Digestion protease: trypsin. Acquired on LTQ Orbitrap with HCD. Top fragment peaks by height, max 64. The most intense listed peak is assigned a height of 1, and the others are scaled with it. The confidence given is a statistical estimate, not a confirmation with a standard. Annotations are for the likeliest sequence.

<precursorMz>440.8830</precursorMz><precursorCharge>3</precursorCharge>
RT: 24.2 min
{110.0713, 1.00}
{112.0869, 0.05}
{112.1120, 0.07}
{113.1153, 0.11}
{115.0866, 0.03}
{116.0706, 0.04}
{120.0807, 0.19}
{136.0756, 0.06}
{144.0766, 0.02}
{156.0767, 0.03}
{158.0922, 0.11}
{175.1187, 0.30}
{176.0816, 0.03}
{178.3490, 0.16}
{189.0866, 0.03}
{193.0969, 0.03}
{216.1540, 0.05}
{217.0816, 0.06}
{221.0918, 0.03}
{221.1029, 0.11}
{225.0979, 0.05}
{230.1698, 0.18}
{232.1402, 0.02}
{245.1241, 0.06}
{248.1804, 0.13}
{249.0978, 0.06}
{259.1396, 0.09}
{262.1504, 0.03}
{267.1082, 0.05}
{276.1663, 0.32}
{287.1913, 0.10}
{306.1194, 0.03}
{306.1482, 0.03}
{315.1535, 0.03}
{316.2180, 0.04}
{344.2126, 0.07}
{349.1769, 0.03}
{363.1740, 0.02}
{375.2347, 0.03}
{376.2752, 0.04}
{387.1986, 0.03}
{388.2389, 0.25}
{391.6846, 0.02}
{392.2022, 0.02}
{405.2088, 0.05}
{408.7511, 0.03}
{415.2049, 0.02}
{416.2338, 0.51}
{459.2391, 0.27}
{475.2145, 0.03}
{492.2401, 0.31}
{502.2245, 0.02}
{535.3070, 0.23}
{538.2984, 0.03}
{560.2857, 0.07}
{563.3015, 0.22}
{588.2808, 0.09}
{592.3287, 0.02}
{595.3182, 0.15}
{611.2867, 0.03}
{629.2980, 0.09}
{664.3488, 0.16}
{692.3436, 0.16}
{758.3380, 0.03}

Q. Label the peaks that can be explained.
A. 175.1187: y1+ +R, 276.1663: y2+ +T, 405.2088: y3+ +E, 492.2401: y4+ +S, 629.2980: y5+ +H, 315.1535: y5++, 758.3380: y6+ +E, 287.1913: b1+ +[TMT6plex]-G, 416.2338: b2+ +E, 563.3015: b3+ +F, 692.3436: b4+ +E, 415.2049: b5++ +H, 158.0922: y1-NH3+, 259.1396: y2-NH3+, 387.1986: y3-H2O+, 475.2145: y4-NH3+, 611.2867: y5-H2O+, 306.1482: y5-H2O++, 388.2389: a2+, 535.3070: a3+, 664.3488: a4+, 189.0866: int. SE-CO, 217.0816: int. SE, 225.0979: int. HS, 249.0978: int. EH-H2O, 267.1082: int. EH, 110.0713: imm(H), 112.0869: imm(R-NH3), 120.0807: imm(F), 230.1698: intact tag

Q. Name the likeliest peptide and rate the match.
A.
- [TMT6plex]-GEFEHSETR: confident, 99%